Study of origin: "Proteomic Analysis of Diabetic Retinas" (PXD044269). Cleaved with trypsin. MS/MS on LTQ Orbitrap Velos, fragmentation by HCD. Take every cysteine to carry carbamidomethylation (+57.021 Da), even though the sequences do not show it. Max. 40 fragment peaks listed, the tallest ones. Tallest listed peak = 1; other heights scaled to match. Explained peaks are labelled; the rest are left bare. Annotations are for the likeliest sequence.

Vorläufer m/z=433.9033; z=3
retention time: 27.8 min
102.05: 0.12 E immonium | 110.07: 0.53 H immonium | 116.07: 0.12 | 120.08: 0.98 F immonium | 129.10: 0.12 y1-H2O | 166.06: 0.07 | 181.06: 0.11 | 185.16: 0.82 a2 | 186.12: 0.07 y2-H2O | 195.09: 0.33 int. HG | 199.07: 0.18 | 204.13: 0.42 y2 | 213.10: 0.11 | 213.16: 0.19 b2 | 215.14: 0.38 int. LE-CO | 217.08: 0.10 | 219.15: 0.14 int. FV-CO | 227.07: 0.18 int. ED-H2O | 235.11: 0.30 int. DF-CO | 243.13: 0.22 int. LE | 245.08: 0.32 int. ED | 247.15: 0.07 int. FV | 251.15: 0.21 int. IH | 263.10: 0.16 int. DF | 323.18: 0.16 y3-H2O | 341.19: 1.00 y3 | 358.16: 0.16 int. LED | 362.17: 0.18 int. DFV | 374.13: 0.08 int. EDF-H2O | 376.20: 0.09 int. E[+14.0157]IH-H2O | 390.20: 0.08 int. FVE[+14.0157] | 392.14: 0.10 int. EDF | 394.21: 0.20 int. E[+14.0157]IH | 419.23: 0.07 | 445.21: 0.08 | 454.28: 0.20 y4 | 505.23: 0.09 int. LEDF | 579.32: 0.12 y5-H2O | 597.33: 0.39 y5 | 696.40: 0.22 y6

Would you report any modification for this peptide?
Yes. To be listed: methylation on E7.

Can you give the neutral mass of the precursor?
Evaluating 3 × (m/z − 1.00728) gives 1298.688 Da.

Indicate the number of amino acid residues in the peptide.
11 residues in total.

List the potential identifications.
VLEDFVE[+14.0157]IHGK
Probability correct: 0.90